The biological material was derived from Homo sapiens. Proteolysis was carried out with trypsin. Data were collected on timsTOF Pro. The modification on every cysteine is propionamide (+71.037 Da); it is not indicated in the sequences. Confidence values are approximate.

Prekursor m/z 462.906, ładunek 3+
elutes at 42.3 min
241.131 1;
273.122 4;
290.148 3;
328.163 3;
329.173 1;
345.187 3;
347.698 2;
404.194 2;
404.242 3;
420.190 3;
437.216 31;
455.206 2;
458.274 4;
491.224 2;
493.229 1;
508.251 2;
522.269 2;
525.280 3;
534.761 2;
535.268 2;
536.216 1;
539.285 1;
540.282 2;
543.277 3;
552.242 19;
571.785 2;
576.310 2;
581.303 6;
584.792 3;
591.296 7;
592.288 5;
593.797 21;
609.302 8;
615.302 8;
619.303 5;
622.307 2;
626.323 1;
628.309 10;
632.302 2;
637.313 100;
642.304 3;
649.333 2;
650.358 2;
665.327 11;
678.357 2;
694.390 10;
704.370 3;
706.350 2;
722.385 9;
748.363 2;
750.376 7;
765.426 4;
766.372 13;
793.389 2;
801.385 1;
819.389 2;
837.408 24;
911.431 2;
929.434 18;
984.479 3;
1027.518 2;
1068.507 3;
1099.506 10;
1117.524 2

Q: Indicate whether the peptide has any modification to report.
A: No reportable modification.

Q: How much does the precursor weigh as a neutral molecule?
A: With 1.00728 as the proton mass, (m/z − 1.00728) × 3 = 1385.696 Da.

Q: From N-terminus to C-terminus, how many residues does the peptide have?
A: Its length is 11 residues.

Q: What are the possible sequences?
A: ISTRYTLDFDR
Assignment confidence: 99%
Could also be: none

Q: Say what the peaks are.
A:
| m/z | ion |
|---|---|
| 637.313 | y10++ |
| 437.216 | y3 |
| 593.797 | y9++ |
| 552.242 | y4 |
| 929.434 | y7 |
| 766.372 | y6 |
| 665.327 | y5 |
| 628.309 | y10-H2O++ |
| 694.390 | a6 |
| 722.385 | b6 |
| 458.274 | b4 |
| 273.122 | y2-NH3 |
| 543.277 | y8++ |
| 420.190 | y3-NH3 |
| 345.187 | STR internal |
| 704.370 | b6-H2O |
| 1068.507 | y8-NH3 |
| 290.148 | y2 |
| 584.792 | y9-H2O++ |
| 535.268 | y8-NH3++ isotope |
| 522.269 | TRYT internal |
| 508.251 | STRY internal |
| 534.761 | y8-NH3++ |
| 748.363 | y6-H2O |
| 911.431 | y7-H2O |
| 540.282 | b9-H2O++ |
| 493.229 | YTLD internal |

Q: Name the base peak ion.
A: Ion y10++ is the peak at m/z 637.313: the last 10 residues (STRYTLDFDR), charge 2+.

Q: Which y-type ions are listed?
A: y2, y3, y4, y5, y6, y7, y8, y9 and y10.